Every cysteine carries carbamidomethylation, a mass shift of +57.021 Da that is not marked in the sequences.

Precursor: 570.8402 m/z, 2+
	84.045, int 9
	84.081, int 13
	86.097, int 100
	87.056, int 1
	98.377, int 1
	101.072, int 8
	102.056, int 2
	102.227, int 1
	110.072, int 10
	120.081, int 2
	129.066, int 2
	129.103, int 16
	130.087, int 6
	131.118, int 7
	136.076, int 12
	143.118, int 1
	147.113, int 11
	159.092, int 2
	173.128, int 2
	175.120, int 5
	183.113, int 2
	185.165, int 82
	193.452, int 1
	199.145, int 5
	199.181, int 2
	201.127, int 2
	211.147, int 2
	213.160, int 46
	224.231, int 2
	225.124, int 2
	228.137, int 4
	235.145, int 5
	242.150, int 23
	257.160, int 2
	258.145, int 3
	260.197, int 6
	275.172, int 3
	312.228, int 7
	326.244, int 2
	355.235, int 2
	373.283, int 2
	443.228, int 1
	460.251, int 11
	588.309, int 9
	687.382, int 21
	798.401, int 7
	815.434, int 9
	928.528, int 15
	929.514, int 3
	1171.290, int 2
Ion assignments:
147.113 y1
275.172 y2
460.251 y4
588.309 y5
687.382 y6
815.434 y7
928.528 y8
213.160 b2
326.244 b3
129.103 y1-H2O
130.087 y1-NH3
257.160 y2-H2O
258.145 y2-NH3
443.228 y4-NH3
798.401 y7-NH3
185.165 a2
242.150 internal-LQ
355.235 internal-ILQ
84.045 immonium Q-NH3
84.081 immonium K-NH3
86.097 immonium L/I
101.072 immonium Q
Top candidate: VILQVQGQQK [99%]
Modified residues: none | Formula: C50H89N15O15 | Monoisotopic mass: 1139.6663 Da | Precursor error: -0.4 ppm | Explained intensity: 80% | Bond coverage: 7 of 9 | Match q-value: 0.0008 | Source protein: Mitochondrial carnitine carrier (SMACR_00798, A0A8S9A0L0) | Protein positions: 173-182 | Taxon: Sordaria macrospora | Measured neutral mass: 1139.666 Da | Order not shown by the fragments: V1-I2, G7-Q8

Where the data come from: Origin (species): Sordaria macrospora. Proximity labeling (BioID) with a smaller miniTurboID biotin ligase was tested in the filamentous fungus Sordaria macrospora, using the STRIPAK interactor SCI1 as bait. Strains expressing SCI1-TurboID, SCI1-miniTurboID (complementing a sci1 deletion) or free TurboID (control) were grown in three biological replicates, and biotinylated proteins were enriched and identified by label-free LC-MS. Recorded for this sample: material: mycelium, biotin affinity-enriched proteins; medium: Biomalt maize medium. Proteolytic enzyme: trypsin. The instrument was Q Exactive HF. Fragments with a clear isotope pattern were recalculated as singly charged ions.